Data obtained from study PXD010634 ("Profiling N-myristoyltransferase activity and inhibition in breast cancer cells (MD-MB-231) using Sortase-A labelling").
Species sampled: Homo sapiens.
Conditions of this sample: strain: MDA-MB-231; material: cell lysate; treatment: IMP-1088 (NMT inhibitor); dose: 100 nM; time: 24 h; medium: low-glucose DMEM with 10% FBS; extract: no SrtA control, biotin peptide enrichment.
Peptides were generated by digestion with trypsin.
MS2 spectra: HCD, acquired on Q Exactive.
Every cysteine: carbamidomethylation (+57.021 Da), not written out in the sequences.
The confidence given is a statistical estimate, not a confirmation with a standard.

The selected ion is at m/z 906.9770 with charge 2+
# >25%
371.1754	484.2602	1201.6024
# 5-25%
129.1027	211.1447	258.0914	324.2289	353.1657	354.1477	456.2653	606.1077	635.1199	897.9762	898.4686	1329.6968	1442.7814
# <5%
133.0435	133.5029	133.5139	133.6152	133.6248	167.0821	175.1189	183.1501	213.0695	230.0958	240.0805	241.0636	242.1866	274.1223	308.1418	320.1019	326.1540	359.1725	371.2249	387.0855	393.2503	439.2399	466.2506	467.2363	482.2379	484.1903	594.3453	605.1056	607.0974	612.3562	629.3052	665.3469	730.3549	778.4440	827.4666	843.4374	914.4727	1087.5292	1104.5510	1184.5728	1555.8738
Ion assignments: {"175.1189": "y(1)", "482.2379": "y(4)", "629.3052": "y(5)", "730.3549": "y(6)", "843.4374": "y(7)", "914.4727": "y(8)", "1104.5510": "y(9)", "1201.6024": "y(10)", "1329.6968": "y(11)", "665.3469": "y(11)^2", "1442.7814": "y(12)", "1555.8738": "y(13)", "778.4440": "y(13)^2", "258.0914": "b(2)", "371.1754": "b(3)", "484.2602": "b(4)", "612.3562": "b(5)", "1087.5292": "y(9)-NH3", "1184.5728": "y(10)-NH3", "240.0805": "b(2)-H2O", "353.1657": "b(3)-H2O", "466.2506": "b(4)-H2O", "594.3453": "b(5)-H2O", "133.0435": "a(1)", "230.0958": "a(2)", "456.2653": "a(4)", "897.9762": "precursor-H2O^2", "898.4686": "precursor-NH3^2", "183.1501": "internal PL-CO", "211.1447": "internal PL", "242.1866": "internal LK", "324.2289": "internal PLL", "359.1725": "internal PW[Trp->Kynurenin]A"}
Shortlist:
- CPLLKPW[Trp->Kynurenin]ALTFSYGR: 0.90
Precursor mass error: +0.1 ppm; Intensity explained: 83%; Bonds covered: 11 of 14; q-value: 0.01; Protein match: Fructose-bisphosphate aldolase A (ALDOA, P04075); Organism: Homo sapiens; Residues whose order the peaks leave open: C1-P2, S12-G14